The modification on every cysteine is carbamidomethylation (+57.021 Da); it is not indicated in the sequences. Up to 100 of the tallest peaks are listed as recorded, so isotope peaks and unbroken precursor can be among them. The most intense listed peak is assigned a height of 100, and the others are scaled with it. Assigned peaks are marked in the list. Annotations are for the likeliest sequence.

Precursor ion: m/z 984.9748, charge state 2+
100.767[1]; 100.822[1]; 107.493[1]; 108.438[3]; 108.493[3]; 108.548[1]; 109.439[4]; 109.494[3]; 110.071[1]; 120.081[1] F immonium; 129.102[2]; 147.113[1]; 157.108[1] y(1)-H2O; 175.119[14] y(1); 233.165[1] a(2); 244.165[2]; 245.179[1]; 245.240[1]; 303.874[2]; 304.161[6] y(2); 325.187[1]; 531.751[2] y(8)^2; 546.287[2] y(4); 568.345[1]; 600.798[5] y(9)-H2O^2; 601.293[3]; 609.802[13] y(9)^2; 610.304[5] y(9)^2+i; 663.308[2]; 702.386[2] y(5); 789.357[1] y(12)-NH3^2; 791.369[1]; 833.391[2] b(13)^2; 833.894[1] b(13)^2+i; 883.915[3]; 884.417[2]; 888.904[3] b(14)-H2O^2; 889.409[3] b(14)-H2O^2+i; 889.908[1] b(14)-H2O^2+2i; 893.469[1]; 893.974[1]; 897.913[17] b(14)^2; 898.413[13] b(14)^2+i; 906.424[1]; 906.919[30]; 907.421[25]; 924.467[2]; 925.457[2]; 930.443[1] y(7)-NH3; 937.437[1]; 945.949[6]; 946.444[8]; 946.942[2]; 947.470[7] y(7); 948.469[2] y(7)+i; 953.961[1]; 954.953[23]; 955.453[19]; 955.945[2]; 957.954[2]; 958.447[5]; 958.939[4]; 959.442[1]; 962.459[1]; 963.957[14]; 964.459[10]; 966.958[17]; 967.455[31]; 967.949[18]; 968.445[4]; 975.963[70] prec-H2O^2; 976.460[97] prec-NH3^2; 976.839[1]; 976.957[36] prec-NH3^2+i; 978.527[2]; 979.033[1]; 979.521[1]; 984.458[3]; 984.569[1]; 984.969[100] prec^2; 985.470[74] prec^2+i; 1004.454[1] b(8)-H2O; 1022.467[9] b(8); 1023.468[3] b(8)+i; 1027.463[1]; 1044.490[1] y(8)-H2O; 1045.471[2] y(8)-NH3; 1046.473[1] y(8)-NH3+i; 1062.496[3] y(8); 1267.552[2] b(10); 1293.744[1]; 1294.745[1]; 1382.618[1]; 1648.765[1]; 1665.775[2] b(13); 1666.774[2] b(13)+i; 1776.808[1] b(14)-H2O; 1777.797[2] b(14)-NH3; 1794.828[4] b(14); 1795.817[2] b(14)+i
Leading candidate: FLNNFDRDMNRLEER
Reliability: secure
Error: +4.0 ppm
Matched intensity: 64%
Taxon: Homo sapiens
Neutral mass: 1967.935 Da

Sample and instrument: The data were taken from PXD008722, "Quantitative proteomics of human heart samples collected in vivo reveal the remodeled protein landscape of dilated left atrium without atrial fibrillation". The analysed material came from Homo sapiens. The digest was prepared with trypsin. The instrument was Q Exactive, and the fragmentation method was HCD.